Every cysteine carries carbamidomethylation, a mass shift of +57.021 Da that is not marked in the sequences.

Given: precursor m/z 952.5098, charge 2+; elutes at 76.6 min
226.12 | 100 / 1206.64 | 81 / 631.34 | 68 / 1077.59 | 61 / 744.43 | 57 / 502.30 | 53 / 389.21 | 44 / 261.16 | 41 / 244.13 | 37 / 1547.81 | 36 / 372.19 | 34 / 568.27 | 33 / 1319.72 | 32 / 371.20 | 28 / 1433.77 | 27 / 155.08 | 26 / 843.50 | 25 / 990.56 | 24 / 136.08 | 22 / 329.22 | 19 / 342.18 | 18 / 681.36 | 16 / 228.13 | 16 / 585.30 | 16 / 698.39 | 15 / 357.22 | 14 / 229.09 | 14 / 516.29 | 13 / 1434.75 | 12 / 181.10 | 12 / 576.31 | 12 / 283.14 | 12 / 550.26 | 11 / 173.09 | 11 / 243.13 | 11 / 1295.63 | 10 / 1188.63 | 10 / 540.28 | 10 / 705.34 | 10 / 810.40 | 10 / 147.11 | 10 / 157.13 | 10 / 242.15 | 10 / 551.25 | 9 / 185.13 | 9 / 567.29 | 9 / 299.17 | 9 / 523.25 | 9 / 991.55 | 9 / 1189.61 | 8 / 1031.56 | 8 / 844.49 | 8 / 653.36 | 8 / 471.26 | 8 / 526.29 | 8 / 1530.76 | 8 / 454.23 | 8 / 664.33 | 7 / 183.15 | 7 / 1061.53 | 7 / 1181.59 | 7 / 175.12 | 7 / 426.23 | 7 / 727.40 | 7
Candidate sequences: {"ATALNNLESFVIEIQNK": "99%"}
Formula: C84H138N22O28 | Calculated mass: 1903.0051 Da | Explained intensity: 83% | Bond coverage: 15 of 16 | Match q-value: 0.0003 | Measured neutral mass: 1903.005 Da | Order not fixed by the main ion series: A1-T2
Ion assignments:
mz,ion
147.11,y1
155.08,b2-18
157.13,int AL-28
173.09,b2
185.13,int AL
226.12,b3-18
228.13,int LN
229.09,int NN
242.15,int IQ
243.13,int LE
244.13,b3
261.16,y2
299.17,int ALN
329.22,a4
342.18,int LNN
357.22,b4
371.20,y3-18
372.19,y3-17
389.21,y3
454.23,b5-17
471.26,b5
502.30,y4
567.29,b6-18
568.27,b6-17
585.30,b6
631.34,y5
681.36,b7-17
698.39,b7
727.40,y6-17
744.43,y6
810.40,b8-17
843.50,y7
990.56,y8
1061.53,b10
1077.59,y9
1188.63,y10-18
1189.61,y10-17
1206.64,y10
1319.72,y11
1433.77,y12
1547.81,y13

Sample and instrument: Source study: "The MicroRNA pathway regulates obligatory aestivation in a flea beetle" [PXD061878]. The sample was obtained from Psylliodes chrysocephalus. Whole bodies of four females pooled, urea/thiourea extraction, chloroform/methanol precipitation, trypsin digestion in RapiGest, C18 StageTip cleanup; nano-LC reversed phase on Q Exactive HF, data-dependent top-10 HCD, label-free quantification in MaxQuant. Recorded for this sample: material: whole body, adult females (pool of 4). The sample was digested using trypsin. Fragmented by HCD.